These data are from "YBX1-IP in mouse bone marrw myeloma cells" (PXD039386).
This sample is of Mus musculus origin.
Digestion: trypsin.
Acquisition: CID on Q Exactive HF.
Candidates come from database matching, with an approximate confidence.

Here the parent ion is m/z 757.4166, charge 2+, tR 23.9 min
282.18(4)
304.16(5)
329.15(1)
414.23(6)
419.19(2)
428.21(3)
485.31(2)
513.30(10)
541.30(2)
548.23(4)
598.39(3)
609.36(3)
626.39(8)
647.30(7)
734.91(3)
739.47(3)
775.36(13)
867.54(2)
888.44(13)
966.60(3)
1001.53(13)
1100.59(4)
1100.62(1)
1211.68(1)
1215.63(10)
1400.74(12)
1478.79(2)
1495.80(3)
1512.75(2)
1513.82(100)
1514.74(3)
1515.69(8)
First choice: LK[+57.0215]DVLLQVEDER
Assignment confidence: fair, 65%
Alternative assignments: [+57.0215]-LKDVLLQVEDER [speculative, 20%]
From protein: Myosin-9 (Myh9, Q8VDD5)
Location: 1844-1855
Organism: Mus musculus
Neutral mass: 1512.819 Da
Peak identities, taking the likeliest candidate:
y2	304.16
y3	419.19
y4	548.23
y5	647.30
y6	775.36
y7	888.44
y8	1001.53
y9	1100.59
y10	1215.63
y11	1400.74
b3	414.23
b4	513.30
b5	626.39
b6	739.47
b7	867.54
b8	966.60
b2-NH3	282.18
b5-NH3	609.36
a4	485.31
a5	598.39
parent	1513.82